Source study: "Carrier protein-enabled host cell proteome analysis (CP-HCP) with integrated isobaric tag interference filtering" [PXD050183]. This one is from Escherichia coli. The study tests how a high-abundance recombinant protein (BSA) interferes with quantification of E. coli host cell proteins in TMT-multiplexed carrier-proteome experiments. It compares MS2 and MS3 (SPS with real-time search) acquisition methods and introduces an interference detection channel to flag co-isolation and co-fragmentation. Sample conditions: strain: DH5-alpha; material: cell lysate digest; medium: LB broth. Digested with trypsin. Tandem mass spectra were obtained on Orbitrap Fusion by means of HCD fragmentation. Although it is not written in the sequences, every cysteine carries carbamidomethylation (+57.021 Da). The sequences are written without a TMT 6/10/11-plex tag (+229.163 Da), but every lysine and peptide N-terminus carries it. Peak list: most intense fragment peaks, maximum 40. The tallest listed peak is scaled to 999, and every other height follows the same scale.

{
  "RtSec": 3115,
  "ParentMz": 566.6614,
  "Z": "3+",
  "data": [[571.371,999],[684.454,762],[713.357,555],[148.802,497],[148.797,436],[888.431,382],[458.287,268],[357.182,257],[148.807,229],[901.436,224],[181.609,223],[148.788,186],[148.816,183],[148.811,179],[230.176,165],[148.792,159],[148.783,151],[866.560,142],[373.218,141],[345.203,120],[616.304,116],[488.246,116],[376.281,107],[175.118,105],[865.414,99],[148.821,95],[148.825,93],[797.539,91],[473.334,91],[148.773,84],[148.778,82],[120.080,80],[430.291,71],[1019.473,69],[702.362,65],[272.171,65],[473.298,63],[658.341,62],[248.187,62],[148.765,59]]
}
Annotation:
175.118,y1
272.171,y2
357.182,y6^2
373.218,y3
488.246,y4
616.304,y5
684.454,b4
713.357,y6
797.539,b5
866.560,b6-18
901.436,y8
ID: DILIISTPQDTPR (0.99)
Modifications: only the fixed ones
Monoisotopic mass: 1696.9562 Da
Precursor mass error: +3.6 ppm
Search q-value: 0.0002
Organism: Escherichia coli